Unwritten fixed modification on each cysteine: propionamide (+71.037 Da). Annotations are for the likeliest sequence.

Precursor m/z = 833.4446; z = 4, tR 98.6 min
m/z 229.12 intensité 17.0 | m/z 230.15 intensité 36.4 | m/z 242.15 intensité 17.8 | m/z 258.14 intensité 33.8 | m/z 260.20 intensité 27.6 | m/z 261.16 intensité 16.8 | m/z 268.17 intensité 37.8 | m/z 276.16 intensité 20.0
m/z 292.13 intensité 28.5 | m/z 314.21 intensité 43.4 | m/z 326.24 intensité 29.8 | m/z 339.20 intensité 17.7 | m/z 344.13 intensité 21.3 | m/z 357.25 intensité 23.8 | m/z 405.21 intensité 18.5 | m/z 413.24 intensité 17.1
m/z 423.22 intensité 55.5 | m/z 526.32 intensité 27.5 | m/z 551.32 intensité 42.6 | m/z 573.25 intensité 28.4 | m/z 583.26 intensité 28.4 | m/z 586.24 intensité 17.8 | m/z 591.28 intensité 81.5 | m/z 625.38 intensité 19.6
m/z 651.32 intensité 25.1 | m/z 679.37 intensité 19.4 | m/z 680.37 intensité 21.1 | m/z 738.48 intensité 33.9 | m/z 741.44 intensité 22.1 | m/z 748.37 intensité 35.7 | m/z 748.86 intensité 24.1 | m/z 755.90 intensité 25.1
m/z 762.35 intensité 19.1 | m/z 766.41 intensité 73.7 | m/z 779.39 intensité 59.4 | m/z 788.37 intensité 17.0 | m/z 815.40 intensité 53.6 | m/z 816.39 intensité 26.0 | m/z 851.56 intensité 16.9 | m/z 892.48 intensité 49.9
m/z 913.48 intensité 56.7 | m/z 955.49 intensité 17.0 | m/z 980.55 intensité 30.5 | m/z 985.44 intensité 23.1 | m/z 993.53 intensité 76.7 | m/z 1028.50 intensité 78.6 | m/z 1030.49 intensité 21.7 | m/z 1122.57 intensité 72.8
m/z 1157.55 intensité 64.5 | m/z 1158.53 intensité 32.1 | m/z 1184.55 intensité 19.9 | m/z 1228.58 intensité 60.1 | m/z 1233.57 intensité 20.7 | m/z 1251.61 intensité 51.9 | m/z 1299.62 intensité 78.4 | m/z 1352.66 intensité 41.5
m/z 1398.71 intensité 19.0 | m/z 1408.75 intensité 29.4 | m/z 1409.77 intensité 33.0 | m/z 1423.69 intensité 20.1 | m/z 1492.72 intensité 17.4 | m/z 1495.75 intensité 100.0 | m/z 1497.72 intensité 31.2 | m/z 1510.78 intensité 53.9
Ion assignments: 260.20 [y2+ +LK] | 551.32 [y4+ +YQ] | 679.37 [y5+ +Q] | 766.41 [y6+ +S] | 913.48 [y7+ +F] | 1028.50 [y8+ +D] | 1157.55 [y9+ +E] | 1228.58 [y10+ +A] | 1299.62 [y11+ +A] | 1398.71 [y12+ +V] | 1495.75 [y13+ +P] | 748.37 [y13++] | 326.24 [b3+ +LVL] | 625.38 [b6+ +PTT] | 738.48 [b7+ +L] | 851.56 [b8+ +L] | 242.15 [internal VAA] | 268.17 [internal PVA] | 339.20 [internal PVAA] | 405.21 [internal YQL] | 413.24 [internal LPTT]
Likeliest peptide: LVLPTTLLTAQENDVNLPVAAEDFSQYQLK (prob. 99%)
Mods: none
Elemental formula: C150H240N36O49
Theoretical neutral mass: 3329.7395 Da
Precursor error: +2.9 ppm
Protein's organism: Homo sapiens
Order not fixed by the main ion series: L1-L3, P4-T6, T9-L17, Y27-Q28, L29-K30

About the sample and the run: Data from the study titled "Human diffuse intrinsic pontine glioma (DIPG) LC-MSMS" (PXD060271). Biological source: Homo sapiens. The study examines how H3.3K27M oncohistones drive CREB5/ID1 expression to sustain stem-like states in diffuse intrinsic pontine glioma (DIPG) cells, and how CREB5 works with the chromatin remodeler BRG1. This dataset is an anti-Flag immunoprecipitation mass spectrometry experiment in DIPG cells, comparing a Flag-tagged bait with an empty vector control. Proteins were cut into peptides with trypsin. Spectra were recorded on Q Exactive HF using HCD fragmentation.